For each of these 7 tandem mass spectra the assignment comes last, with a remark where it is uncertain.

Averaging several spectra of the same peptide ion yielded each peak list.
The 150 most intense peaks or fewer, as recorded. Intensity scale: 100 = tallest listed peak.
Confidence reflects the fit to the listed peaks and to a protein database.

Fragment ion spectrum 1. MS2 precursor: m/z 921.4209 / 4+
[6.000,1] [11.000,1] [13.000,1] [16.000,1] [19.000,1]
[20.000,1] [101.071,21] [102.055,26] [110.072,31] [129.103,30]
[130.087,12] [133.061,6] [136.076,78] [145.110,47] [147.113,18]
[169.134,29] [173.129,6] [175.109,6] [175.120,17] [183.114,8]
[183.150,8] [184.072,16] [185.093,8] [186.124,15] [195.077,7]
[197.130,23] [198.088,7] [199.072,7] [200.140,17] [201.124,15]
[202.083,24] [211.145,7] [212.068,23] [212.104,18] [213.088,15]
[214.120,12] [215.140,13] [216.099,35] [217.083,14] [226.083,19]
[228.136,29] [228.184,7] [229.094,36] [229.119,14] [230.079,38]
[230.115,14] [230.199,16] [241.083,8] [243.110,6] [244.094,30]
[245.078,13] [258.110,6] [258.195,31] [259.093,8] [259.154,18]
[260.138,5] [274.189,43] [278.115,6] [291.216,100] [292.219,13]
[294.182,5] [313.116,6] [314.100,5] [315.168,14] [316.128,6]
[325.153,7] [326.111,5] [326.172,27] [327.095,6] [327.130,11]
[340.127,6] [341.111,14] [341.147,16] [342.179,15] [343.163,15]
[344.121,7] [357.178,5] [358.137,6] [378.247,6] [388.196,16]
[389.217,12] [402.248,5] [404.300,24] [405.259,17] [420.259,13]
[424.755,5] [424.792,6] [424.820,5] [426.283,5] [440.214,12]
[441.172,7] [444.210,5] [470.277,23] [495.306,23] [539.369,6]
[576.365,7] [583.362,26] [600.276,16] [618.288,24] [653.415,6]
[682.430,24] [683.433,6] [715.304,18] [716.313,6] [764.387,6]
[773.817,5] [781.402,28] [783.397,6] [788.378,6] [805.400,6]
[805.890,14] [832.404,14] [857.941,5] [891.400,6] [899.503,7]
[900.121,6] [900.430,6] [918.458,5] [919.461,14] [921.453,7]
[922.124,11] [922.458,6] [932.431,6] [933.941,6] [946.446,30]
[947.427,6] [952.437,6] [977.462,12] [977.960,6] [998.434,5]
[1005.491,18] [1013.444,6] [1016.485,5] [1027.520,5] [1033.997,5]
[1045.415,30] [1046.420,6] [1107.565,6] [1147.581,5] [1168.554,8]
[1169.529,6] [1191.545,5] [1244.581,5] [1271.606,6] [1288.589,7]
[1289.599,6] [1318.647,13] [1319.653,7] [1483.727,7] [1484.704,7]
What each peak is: y1 +K[iTRAQ4plex] = 291.216 | y3 +GF = 495.306 | y6 +GND = 781.402 | y7 +H = 918.458 | y8 +S = 1005.491 | y9 +Y = 1168.554 | y15(2+) = 933.941 | y16(2+) +S = 977.462 | y17(2+) +I = 1033.997 | y25(2+) = 1484.704 | b1 +[iTRAQ4plex]-N = 259.154 | b2 +E = 388.196 | b4 +PD = 600.276 | b5 +D = 715.304 | b8 +TND = 1045.415 | y1-17 = 274.189 | SLN internal = 315.168 | NDL internal = 343.163 | NDN internal = 344.121 | NEI internal = 357.178 | QND internal = 358.137 | TNDL internal = 444.210 | immonium Q = 101.071 | immonium E = 102.055 | immonium H = 110.072 | immonium Y = 136.076 | whole tag = 145.110 | y1 M+1 = 292.219 | b5 M+1 = 716.313 | y16(2+) M+1 = 977.960 | b8 M+1 = 1046.420
Proposed sequence: [iTRAQ4plex]-NEPDDTNDLTQNDISLNDNEIYSHGNDGFK[iTRAQ4plex] (highly likely, 90%)
Mods: an iTRAQ 4-plex tag on the N-terminus and an iTRAQ 4-plex tag on K30
Monoisotopic mass: 3681.6547 Da

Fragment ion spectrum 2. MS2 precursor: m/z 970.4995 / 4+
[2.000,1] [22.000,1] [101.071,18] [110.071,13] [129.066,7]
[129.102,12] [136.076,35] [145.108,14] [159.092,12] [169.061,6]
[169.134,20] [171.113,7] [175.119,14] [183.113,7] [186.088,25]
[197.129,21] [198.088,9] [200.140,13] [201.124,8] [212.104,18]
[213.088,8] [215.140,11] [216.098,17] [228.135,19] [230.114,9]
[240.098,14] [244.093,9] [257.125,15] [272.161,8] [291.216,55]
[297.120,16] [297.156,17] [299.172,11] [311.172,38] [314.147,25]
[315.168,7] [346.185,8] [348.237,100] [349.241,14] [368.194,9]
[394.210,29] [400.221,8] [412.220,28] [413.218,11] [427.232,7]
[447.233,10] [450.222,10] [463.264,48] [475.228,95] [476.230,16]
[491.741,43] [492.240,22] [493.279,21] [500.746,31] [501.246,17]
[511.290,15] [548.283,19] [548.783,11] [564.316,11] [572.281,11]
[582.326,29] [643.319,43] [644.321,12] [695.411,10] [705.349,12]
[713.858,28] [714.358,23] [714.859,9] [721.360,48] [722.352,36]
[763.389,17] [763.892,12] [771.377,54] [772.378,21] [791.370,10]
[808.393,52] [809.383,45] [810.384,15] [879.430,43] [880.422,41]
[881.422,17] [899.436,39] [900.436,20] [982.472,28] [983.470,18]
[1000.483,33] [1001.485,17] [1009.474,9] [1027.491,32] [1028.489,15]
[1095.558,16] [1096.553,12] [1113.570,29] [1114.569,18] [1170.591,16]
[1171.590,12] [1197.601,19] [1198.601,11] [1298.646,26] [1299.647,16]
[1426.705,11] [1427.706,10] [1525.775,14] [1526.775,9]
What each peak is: y1 +K[iTRAQ4plex] = 291.216 | y2 +G = 348.237 | y6 = 721.360 | y7 +S = 808.393 | y8 +A = 879.430 | b2 +[iTRAQ4plex]-SN = 346.185 | b3 +E = 475.228 | b4 +P = 572.281 | b5 +A = 643.319 | b6 +Q = 771.377 | b7 +Q = 899.436 | b8 +T = 1000.483 | b9 +L = 1113.570 | b10 +G = 1170.591 | b11 +Q = 1298.646 | b12 +Q = 1426.705 | b13 +V = 1525.775 | y7-17 = 791.370 | y9-17 = 1009.474 | y13-18(2+) = 713.858 | b8-18 = 982.472 | b9-18 = 1095.558 | a3 = 447.233 | VP-28 internal = 169.134 | LG internal = 171.113 | TV-18 internal = 183.113 | GQ internal = 186.088 | VP internal = 197.129 | NT-18 internal = 198.088 | QV-28 internal = 200.140 | TV internal = 201.124 | QT-18 internal = 212.104 | TL internal = 215.140 | NT internal = 216.098 | QV internal = 228.135 | QT internal = 230.114 | NE internal = 244.093 | QQ internal = 257.125 | TLG internal = 272.161 | PAQ internal = 297.156 | LGQ internal = 299.172 | PVN internal = 311.172 | GQQ internal = 314.147 | VNT internal = 315.168 | QTLG internal = 400.221 | PVNT internal = 412.220 | GQQV internal = 413.218 | LGQQ internal = 427.232 | PVNTV internal = 511.290 | PVNTVA internal = 582.326 | immonium Q = 101.071 | whole tag = 145.108 | y2 M+1 = 349.241 | b3 M+1 = 476.230 | b5 M+1 = 644.321 | y13-18(2+) M+1 = 714.358 | y13-18(2+) M+2 = 714.859 | y6 M+1 = 722.352 | b6 M+1 = 772.378 | y7 M+1 = 809.383 | y7 M+2 = 810.384 | y8 M+1 = 880.422 | y8 M+2 = 881.422 | b7 M+1 = 900.436 | b8-18 M+1 = 983.470 | b8 M+1 = 1001.485 | b9-18 M+1 = 1096.553 | b9 M+1 = 1114.569 | b10 M+1 = 1171.590 | b11 M+1 = 1299.647 | b12 M+1 = 1427.706 | b13 M+1 = 1526.775
Proposed sequence: [iTRAQ4plex]-SNEPAQQTLGQQVPVNTVALNTFTGLFASGSDNGK[iTRAQ4plex] (highly likely, 95%)
Mods: an iTRAQ 4-plex tag on the N-terminus and an iTRAQ 4-plex tag on K35
Monoisotopic mass: 3877.9690 Da

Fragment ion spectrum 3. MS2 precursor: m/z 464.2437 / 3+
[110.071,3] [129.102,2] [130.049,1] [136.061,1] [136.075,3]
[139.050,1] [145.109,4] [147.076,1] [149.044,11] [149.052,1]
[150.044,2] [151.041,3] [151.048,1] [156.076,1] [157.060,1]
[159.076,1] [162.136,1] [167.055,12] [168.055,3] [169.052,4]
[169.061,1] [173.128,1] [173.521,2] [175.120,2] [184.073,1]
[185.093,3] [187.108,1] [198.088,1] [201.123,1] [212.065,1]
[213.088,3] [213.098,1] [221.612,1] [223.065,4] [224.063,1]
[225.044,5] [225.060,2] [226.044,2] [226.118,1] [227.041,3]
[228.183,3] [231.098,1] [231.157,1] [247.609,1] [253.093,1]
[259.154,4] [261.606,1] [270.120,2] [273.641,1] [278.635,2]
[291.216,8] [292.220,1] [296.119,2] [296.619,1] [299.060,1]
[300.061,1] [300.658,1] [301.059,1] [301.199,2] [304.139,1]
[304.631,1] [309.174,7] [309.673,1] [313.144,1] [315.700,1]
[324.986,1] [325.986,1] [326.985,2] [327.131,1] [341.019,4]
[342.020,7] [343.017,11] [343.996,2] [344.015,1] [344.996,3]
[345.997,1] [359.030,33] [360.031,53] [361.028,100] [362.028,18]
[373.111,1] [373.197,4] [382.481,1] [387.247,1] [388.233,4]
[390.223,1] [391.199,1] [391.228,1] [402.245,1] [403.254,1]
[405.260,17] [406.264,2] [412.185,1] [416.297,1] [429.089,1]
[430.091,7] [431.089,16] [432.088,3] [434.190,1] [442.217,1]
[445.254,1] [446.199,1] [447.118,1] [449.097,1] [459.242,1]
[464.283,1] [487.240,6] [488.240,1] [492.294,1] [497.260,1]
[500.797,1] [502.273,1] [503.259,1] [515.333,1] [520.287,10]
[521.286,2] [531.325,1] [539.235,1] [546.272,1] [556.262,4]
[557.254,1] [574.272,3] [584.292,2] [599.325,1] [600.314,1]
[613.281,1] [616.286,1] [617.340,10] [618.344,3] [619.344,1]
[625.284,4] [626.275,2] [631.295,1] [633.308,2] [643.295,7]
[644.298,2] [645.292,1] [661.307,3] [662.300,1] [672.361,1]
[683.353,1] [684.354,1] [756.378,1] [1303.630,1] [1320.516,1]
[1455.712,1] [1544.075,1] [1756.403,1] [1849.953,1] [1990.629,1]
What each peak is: y1 +K[iTRAQ4plex] = 291.216 | y2 +N = 405.260 | y3 +D = 520.287 | y4 +P = 617.340 | y4(2+) = 309.174 | b1 +[iTRAQ4plex]-N = 259.154 | b2 +N = 373.197 | b3 +N = 487.240 | b4 +S = 574.272 | b5 +S = 661.307 | y2-18 = 387.247 | y2-17 = 388.233 | y3-18 = 502.273 | y3-17 = 503.259 | y4-18 = 599.325 | y4-17 = 600.314 | y4-17(2+) = 300.658 | b4-18 = 556.262 | b5-18 = 643.295 | b6-18 = 756.378 | a1 = 231.157 | a3 = 459.242 | a4 = 546.272 | a5 = 633.308 | PDN internal = 327.131 | whole tag = 145.109 | y1 M+1 = 292.220 | y4(2+) M+1 = 309.673 | y2 M+1 = 406.264 | b3 M+1 = 488.240 | y3 M+1 = 521.286 | y4 M+1 = 618.344 | y4 M+2 = 619.344 | b5-18 M+1 = 644.298 | b5-18 M+2 = 645.292 | b5 M+1 = 662.300
Proposed sequence: [iTRAQ4plex]-NNNSSLPDNK[iTRAQ4plex] (almost certain, 99%)
Mods: an iTRAQ 4-plex tag on the N-terminus and an iTRAQ 4-plex tag on K10
Monoisotopic mass: 1389.7092 Da

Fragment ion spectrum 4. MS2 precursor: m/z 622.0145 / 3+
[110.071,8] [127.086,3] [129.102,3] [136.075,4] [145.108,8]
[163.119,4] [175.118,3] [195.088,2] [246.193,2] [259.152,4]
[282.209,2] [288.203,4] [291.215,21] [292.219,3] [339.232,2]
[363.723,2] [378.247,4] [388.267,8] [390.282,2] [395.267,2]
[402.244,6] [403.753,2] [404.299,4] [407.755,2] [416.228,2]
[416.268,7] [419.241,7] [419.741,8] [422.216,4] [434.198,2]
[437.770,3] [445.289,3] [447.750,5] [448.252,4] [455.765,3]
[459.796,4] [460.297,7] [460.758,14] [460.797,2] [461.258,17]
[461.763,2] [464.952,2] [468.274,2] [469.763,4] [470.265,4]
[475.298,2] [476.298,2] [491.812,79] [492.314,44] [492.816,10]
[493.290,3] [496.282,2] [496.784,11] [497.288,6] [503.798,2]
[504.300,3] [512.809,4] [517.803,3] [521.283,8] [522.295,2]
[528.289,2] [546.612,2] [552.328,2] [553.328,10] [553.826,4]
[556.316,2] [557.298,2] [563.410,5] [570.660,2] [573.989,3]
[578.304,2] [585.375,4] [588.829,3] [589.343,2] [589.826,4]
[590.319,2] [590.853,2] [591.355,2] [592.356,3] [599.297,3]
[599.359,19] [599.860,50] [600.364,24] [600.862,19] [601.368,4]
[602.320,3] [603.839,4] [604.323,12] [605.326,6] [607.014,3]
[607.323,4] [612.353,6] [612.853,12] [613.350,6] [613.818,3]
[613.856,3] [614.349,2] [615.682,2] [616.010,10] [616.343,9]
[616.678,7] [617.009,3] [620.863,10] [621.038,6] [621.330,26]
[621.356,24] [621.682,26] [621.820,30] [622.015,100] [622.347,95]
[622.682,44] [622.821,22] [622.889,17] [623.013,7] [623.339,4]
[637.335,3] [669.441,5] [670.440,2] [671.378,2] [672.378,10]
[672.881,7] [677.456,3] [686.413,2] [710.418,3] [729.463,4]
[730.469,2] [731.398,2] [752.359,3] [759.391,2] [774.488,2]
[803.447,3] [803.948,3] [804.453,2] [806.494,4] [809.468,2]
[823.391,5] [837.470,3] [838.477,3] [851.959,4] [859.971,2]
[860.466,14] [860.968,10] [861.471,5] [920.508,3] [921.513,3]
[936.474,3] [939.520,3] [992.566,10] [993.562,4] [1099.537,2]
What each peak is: y1 +K[iTRAQ4plex] = 291.215 | y2 +K[iTRAQ4plex] = 563.410 | y2(2+) = 282.209 | y3 +N = 677.456 | y3(2+) = 339.232 | y4 +E = 806.494 | y4(2+) = 403.753 | y5(2+) +E = 468.274 | y6 +G = 992.566 | y6(2+) = 496.784 | y7(2+) +I = 553.328 | y9(2+) +TH = 672.378 | y11(2+) +YV = 803.447 | b1 +[iTRAQ4plex]-N = 259.152 | b2 +Y = 422.216 | b3 +V = 521.283 | b5 +TH = 759.391 | y8-18(2+) = 612.853 | b4-18 = 604.323 | a3 = 493.290 | a5 = 731.398 | p-18(3+) = 616.010 | p(3+) = 622.015 | immonium H = 110.071 | immonium Y = 136.075 | whole tag = 145.108 | y1 M+1 = 292.219 | y6(2+) M+1 = 497.288 | b3 M+1 = 522.295 | y7(2+) M+1 = 553.826 | b4-18 M+1 = 605.326 | y8-18(2+) M+1 = 613.350 | y8-18(2+) M+2 = 613.856 | y8-18(2+) M+3 = 614.349 | p-18(3+) M+1 = 616.343 | p-18(3+) M+2 = 616.678 | p-18(3+) M+3 = 617.009 | p(3+) M+1 = 622.347 | p(3+) M+2 = 622.682 | p(3+) M+3 = 623.013 | y9(2+) M+1 = 672.881 | y11(2+) M+1 = 803.948 | y11(2+) M+2 = 804.453 | y6 M+1 = 993.562
Proposed sequence: [iTRAQ4plex]-NYVTHIGEENK[iTRAQ4plex]K[iTRAQ4plex] (almost certain, 99%)
Mods: an iTRAQ 4-plex tag on the N-terminus, an iTRAQ 4-plex tag on K11 and an iTRAQ 4-plex tag on K12
Monoisotopic mass: 1863.0216 Da

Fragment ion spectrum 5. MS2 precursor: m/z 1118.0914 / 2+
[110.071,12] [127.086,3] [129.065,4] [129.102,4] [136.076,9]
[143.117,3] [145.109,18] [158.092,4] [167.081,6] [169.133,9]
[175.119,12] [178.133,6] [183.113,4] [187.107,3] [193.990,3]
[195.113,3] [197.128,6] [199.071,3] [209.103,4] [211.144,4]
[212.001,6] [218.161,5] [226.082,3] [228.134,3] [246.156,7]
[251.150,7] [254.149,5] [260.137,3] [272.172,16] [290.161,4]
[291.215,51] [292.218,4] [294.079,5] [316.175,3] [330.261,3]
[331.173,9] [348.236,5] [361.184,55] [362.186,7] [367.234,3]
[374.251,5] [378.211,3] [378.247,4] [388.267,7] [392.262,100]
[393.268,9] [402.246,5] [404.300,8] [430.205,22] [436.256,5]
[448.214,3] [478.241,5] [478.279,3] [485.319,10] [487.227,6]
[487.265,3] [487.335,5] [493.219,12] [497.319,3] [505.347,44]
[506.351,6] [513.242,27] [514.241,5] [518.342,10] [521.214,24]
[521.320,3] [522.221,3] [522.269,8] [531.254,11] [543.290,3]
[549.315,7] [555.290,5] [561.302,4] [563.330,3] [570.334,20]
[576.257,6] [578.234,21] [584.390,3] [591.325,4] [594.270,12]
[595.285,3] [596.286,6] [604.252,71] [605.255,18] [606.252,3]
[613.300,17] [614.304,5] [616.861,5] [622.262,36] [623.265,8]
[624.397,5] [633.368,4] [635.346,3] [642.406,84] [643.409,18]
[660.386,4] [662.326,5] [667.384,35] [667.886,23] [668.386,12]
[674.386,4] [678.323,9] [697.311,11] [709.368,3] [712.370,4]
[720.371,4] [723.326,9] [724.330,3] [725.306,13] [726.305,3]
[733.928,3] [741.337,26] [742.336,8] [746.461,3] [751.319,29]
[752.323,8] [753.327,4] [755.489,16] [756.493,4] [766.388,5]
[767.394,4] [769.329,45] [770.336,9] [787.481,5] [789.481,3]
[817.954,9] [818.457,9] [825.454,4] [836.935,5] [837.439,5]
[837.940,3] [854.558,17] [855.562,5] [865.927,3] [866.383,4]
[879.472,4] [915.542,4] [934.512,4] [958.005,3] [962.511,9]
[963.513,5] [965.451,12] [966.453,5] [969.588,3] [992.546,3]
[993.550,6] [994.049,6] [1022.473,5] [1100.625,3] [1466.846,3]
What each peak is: y1 +K[iTRAQ4plex] = 291.215 | y2 +T = 392.262 | y3 +I = 505.347 | y4 +H = 642.406 | y5 +I = 755.489 | y6 +V = 854.558 | y7 +D = 969.588 | y8 +M = 1100.625 | y12 = 1466.846 | y12(2+) = 733.928 | b1 +[iTRAQ4plex]-T = 246.156 | b2 +D = 361.184 | b3 +C[Carbamidomethyl] = 521.214 | b4 +T = 622.262 | b5 +F = 769.329 | b6 +P = 866.383 | b7 +V = 965.451 | b8 +G = 1022.473 | b14(2+) = 865.927 | y2-18 = 374.251 | y3-18 = 487.335 | y4-18 = 624.397 | b4-18 = 604.252 | b5-18 = 751.319 | a1 = 218.161 | a3 = 493.219 | a4 = 594.270 | a5 = 741.337 | PV-28 internal = 169.133 | PV internal = 197.128 | IH internal = 251.150 | PVG internal = 254.149 | PVGL internal = 367.234 | PVGLMD internal = 613.300 | immonium H = 110.071 | whole tag = 145.109 | y1 M+1 = 292.218 | b2 M+1 = 362.186 | y2 M+1 = 393.268 | y3 M+1 = 506.351 | b3 M+1 = 522.221 | b4-18 M+1 = 605.255 | b4-18 M+2 = 606.252 | PVGLMD internal M+1 = 614.304 | b4 M+1 = 623.265 | y4 M+1 = 643.409 | a5 M+1 = 742.336 | b5-18 M+1 = 752.323 | b5-18 M+2 = 753.327 | y5 M+1 = 756.493 | b5 M+1 = 770.336 | y6 M+1 = 855.562 | b7 M+1 = 966.453
Proposed sequence: [iTRAQ4plex]-TDC[Carbamidomethyl]TFPVGLMDVIHITK[iTRAQ4plex] (almost certain, 99%)
Mods: an iTRAQ 4-plex tag on the N-terminus, carbamidomethylation on C3 and an iTRAQ 4-plex tag on K17
Monoisotopic mass: 2234.1683 Da

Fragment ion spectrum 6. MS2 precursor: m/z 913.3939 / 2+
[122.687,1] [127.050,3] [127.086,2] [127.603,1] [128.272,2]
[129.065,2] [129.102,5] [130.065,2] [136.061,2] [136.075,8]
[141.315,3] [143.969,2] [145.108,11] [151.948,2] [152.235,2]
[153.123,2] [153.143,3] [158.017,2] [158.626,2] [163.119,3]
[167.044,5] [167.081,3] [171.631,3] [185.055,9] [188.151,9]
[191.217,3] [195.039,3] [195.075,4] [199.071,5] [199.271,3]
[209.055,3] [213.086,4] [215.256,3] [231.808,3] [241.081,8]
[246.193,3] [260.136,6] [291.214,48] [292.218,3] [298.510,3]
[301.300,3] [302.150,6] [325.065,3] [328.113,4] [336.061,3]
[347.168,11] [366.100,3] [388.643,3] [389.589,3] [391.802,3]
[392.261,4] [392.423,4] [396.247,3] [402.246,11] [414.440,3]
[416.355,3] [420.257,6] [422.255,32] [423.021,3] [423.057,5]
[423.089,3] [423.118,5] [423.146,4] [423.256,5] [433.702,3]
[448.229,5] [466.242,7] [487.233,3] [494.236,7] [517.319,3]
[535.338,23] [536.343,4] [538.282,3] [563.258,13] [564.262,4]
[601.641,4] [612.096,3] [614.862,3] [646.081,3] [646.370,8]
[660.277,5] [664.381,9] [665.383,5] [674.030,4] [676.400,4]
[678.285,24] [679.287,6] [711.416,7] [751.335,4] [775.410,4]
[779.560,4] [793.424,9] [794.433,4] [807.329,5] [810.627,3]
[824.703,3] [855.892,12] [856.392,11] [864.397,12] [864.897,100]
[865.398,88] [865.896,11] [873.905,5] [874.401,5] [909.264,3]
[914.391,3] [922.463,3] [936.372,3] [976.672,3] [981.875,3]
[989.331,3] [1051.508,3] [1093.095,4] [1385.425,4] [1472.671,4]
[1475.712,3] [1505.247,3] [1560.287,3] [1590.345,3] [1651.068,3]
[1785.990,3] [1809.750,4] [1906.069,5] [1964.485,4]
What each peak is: y1 +K[iTRAQ4plex] = 291.214 | y2 +M = 422.255 | y3 +L = 535.338 | y4 +E = 664.381 | y5 +E = 793.424 | y6 +E = 922.463 | y7 +E = 1051.508 | y4-18 = 646.370 | y5-18 = 775.410 | p-98(2+) = 864.397 | whole tag = 145.108 | y1 M+1 = 292.218 | y3 M+1 = 536.343 | y4 M+1 = 665.383 | y5 M+1 = 794.433
Proposed sequence: [iTRAQ4plex]-NSFS[Phospho]DEEEELMK[iTRAQ4plex] (more likely than not, 70%) or [iTRAQ4plex]-NS[Phospho]FSDEEEELMK[iTRAQ4plex] (less likely, 25%)

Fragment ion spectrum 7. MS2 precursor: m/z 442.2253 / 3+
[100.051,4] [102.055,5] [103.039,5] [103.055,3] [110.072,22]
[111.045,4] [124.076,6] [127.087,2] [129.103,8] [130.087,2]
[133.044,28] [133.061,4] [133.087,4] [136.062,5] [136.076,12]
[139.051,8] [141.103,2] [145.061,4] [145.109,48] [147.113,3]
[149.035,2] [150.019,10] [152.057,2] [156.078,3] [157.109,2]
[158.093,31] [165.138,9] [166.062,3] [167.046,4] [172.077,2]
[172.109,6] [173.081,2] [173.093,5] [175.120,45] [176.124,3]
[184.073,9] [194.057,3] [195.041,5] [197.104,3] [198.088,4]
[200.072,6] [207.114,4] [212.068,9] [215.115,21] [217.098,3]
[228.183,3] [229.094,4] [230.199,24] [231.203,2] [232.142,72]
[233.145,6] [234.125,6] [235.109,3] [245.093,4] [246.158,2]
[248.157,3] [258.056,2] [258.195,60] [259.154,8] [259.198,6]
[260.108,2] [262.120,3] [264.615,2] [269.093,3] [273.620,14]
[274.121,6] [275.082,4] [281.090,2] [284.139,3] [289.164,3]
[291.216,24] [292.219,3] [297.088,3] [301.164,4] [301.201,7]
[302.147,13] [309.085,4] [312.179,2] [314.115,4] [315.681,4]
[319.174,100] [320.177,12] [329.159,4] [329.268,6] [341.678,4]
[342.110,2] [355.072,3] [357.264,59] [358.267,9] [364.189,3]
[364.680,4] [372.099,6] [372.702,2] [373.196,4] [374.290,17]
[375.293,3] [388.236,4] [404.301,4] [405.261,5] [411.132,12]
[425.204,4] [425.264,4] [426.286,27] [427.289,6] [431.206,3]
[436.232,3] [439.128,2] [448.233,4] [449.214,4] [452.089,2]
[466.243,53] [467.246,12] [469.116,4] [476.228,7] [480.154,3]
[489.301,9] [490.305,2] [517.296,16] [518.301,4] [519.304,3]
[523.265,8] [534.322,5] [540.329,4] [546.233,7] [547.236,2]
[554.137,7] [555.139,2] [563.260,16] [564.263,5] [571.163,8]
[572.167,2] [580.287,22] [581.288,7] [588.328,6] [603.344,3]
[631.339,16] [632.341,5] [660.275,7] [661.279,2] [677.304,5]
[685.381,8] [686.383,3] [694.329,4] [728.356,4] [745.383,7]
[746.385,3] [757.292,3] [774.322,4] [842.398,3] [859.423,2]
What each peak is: y1 +R = 175.120 | y5 = 631.339 | y6 +N = 745.383 | y6(2+) = 373.196 | y7 +N = 859.423 | b1 +[iTRAQ4plex]-S = 232.142 | b2 +S = 319.174 | b3 +F = 466.243 | b4 +N = 580.287 | b5 +N = 694.329 | y1-18 = 157.109 | y1-17 = 158.093 | y6-17 = 728.356 | y6-18(2+) = 364.189 | y6-17(2+) = 364.680 | y7-17 = 842.398 | b2-18 = 301.164 | b3-18 = 448.233 | b4-17 = 563.260 | b5-17 = 677.304 | whole tag = 145.109 | y1 M+1 = 176.124 | b1 M+1 = 233.145 | b2 M+1 = 320.177 | b3 M+1 = 467.246 | b4-17 M+1 = 564.263 | b4 M+1 = 581.288 | y5 M+1 = 632.341 | y6 M+1 = 746.385
Proposed sequence: [iTRAQ4plex]-SSFNNDLLDR (almost certain, 99%)
Mods: an iTRAQ 4-plex tag on the N-terminus
Monoisotopic mass: 1323.6541 Da

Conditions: The sample is from Plasmodium falciparum. For these spectra the fragmentation method was HCD.